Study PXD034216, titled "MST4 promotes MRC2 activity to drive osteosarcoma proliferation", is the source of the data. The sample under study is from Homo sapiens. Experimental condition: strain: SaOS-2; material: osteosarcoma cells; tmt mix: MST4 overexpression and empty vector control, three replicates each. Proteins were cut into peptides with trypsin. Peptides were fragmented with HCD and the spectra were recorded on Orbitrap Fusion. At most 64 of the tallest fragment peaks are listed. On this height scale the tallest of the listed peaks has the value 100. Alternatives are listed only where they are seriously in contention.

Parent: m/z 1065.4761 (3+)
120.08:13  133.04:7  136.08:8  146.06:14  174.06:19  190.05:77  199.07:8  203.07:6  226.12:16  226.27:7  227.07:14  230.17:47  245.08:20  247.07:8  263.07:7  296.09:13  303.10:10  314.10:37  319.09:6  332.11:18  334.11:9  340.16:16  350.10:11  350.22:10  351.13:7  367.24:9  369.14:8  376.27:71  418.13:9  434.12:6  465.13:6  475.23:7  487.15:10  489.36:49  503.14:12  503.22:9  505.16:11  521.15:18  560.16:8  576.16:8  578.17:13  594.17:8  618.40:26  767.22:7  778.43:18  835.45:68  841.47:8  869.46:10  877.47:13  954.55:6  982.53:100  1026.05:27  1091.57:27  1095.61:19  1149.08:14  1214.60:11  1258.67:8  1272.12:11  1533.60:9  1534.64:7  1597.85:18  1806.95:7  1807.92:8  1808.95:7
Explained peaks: 120.08 immonium F, 133.04 immonium C(cam), 136.08 immonium Y, 146.06 a1+, 174.06 b1+, 203.07 DS internal, 226.12 PQ internal, 227.07 ED-H2O internal, 230.17 intact tag, 245.08 ED internal, 247.07 DM internal, 263.07 M[Oxidation]D internal, 303.10 b2+, 314.10 EDS-H2O internal, 332.11 EDS internal, 334.11 DMS internal, 340.16 PQN internal, 350.10 DSM[Oxidation] internal, 367.24 PLR internal, 376.27 y1+, 418.13 b3+, 465.13 DSM[Oxidation]D internal, 487.15 b4-H2O+, 489.36 y2+, 503.22 PQNY internal, 505.16 b4+, 618.40 y3+, 767.22 b6+, 778.43 y4+, 835.45 y5+, 877.47 y12++, 982.53 y6+, 1026.05 y15++, 1091.57 y16++, 1095.61 y7+, 1149.08 y17++, 1214.60 y18++, 1258.67 y8+, 1272.12 y19++, 1533.60 b13-CH4SO+
Call: [Acetyl]-MEDSM[Oxidation]DMDMSPLRPQNYLFGC[Carbamidomethyl]ELK[TMT6plex]
Posterior probability: 0.65
Not ruled out: [Acetyl]-M[Oxidation]EDSMDMDMSPLRPQNYLFGC[Carbamidomethyl]ELK[TMT6plex] (0.35)
The peaks do not settle the modification site.
Protein's organism: Homo sapiens